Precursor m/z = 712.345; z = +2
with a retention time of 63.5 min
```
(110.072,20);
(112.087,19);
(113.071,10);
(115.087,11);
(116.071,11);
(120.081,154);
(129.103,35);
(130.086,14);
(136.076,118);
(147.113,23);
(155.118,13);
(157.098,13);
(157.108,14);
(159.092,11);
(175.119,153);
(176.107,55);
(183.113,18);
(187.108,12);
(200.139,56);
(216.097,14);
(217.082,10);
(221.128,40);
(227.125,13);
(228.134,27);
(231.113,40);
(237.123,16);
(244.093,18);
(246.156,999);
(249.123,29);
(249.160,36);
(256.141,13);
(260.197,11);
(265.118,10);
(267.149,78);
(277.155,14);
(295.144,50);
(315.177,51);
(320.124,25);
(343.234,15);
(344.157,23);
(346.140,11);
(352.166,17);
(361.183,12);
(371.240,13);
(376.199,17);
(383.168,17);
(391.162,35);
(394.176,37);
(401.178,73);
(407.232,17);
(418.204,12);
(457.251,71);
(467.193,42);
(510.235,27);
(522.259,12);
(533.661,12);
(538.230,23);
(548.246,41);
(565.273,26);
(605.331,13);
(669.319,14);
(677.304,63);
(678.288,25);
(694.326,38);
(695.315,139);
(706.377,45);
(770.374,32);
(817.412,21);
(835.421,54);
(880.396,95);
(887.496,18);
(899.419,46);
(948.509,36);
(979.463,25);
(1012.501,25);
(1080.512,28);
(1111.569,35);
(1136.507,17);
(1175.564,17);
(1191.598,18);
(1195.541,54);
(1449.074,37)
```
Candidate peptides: {"FTYLETFDM(ox)LK": 0.99}
Modifications: oxidation on M9
Monoisotopic mass: 1422.6741 Da
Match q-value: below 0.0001
Measured neutral mass: 1422.675 Da
Residues whose order the peaks leave open: F1-T2, T6-F7
Fragment annotation: {"imm. F": 120.081, "y1-H2O": 129.103, "y1-NH3": 130.086, "imm. Y": 136.076, "y1": 147.113, "a2": 221.128, "b2-H2O": 231.113, "b2": 249.123, "y2": 260.197, "y3-CH4SO": 343.234, "b3-H2O": 394.176, "y3": 407.232, "y4": 522.259, "y5-CH4SO": 605.331, "y6-CH4SO": 706.377, "y6": 770.374, "y7-CH4SO": 835.421, "y7": 899.419, "y8-CH4SO": 948.509, "y8": 1012.501, "y9-CH4SO": 1111.569, "y9": 1175.564}

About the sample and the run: Conditions of this sample: organism: Treponema phagedenis; material: cell pellet. Proteolysis: trypsin. Spectra from Q Exactive.